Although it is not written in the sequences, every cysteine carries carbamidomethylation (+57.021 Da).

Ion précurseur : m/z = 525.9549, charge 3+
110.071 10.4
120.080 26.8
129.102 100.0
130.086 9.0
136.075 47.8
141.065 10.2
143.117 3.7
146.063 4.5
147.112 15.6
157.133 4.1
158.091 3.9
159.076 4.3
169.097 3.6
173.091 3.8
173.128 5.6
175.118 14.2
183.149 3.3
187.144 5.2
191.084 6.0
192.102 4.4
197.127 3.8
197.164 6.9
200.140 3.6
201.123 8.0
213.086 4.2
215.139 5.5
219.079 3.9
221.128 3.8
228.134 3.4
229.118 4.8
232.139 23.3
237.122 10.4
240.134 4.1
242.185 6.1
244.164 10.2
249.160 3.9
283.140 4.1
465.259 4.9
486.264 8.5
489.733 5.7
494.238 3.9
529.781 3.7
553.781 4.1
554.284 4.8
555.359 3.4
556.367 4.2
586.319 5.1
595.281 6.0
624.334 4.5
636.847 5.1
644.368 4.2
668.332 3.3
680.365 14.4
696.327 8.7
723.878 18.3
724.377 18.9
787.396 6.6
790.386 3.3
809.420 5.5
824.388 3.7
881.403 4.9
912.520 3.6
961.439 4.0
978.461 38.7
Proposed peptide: KLN[Deamidated]IKPGQTTFDGR
Match confidence: 95%
Also possible: nothing close
Modified residues: deamidation on N3 | Formula: C69H114N20O22 | Calculated mass: 1574.8417 Da | Precursor mass error: +0.8 ppm | Share of listed intensity explained: 30% | Bonds covered: 11 of 13 | Measured neutral mass: 1574.843 Da | Order not shown by the fragments: N3-I4, F11-D12
What each peak is: 120.080: immonium F, 158.091: y1-NH3, 175.118: y1, 232.139: y2, 242.185: b2, 283.140: internal-PGQ, 489.733: y9(2+), 494.238: y4, 553.781: y10(2+), 554.284: y10(2+) iso1, 595.281: y5, 696.327: y6, 724.377: y13(2+), 824.388: y7, 881.403: y8, 961.439: y9-NH3, 978.461: y9

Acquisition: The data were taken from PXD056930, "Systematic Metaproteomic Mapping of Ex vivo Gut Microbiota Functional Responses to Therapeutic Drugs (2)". Sample conditions: organism: human gut metagenome; material: feces (ex vivo cultured gut microbiota). Protein cleavage by trypsin. Note that the data were acquired on Orbitrap Exploris 480 with HCD fragmentation.